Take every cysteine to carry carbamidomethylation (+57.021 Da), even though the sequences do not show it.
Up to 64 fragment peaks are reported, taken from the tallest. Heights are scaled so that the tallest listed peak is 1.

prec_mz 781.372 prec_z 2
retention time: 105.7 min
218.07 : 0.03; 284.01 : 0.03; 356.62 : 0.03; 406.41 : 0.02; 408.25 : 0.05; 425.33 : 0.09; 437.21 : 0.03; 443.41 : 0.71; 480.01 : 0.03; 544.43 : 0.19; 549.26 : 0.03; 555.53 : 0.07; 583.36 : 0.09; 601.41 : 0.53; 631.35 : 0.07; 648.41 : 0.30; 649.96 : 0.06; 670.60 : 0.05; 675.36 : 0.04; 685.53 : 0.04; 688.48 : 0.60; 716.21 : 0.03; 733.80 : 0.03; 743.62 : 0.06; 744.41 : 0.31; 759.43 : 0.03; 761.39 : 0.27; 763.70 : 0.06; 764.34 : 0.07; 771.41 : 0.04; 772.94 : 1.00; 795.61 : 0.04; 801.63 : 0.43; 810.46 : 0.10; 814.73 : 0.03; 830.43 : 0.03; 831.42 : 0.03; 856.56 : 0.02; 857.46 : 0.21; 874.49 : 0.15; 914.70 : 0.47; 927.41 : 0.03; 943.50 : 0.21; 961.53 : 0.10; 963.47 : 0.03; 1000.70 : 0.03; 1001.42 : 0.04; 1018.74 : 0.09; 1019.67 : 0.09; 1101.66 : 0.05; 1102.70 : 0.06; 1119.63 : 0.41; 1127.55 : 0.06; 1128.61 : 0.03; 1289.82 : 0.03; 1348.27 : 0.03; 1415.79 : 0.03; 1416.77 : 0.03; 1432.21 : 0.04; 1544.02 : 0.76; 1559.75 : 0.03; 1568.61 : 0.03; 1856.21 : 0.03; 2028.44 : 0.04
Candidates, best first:
1) MDGMNVILSGTPQAK (almost certain)
Mods: none
Calculated monoisotopic mass: 1560.7640 Da
Backbone bonds with an ion: 9 of 14
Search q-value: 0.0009
From protein: Ig domain-containing protein (dnl_40960, A0A975GHS4)
Taxon: Desulfonema limicola
Measured neutral mass: 1560.729 Da
Peak labels:
mz,ion
443.41,y4
544.43,y5
601.41,y6
688.48,y7
801.63,y8
914.70,y9
716.21,y14++
549.26,b5
648.41,b6
761.39,b7
874.49,b8
961.53,b9
1018.74,b10
1119.63,b11
1415.79,b14
425.33,y4-H2O
583.36,y6-H2O
670.60,y7-H2O
555.53,y11-H2O++
631.35,b6-NH3
744.41,b7-NH3
856.56,b8-H2O
857.46,b8-NH3
943.50,b9-H2O
1000.70,b10-H2O
1001.42,b10-NH3
1101.66,b11-H2O
1102.70,b11-NH3
1416.77,b14 iso1

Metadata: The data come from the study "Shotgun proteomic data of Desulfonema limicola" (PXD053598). The sample comes from Desulfonema limicola str. Jadebusen. Proteogenomic study of substrate-dependent catabolic and regulatory networks in the sulfate-reducing family Desulfobacteraceae. This dataset covers shotgun proteomes (soluble fraction) of Desulfonema limicola grown anaerobically with different organic substrates, here butyrate and a fatty acid mix, in biological replicates. Sample details: strain: Jadebusen; material: cells; extract: whole-cell urea/thiourea lysate, tryptic in-solution digest (shotgun). Digested with trypsin. For these measurements the instrument was Bruker Daltonics amaZon series. Fragment masses are of low resolution, good to about 0.5 m/z.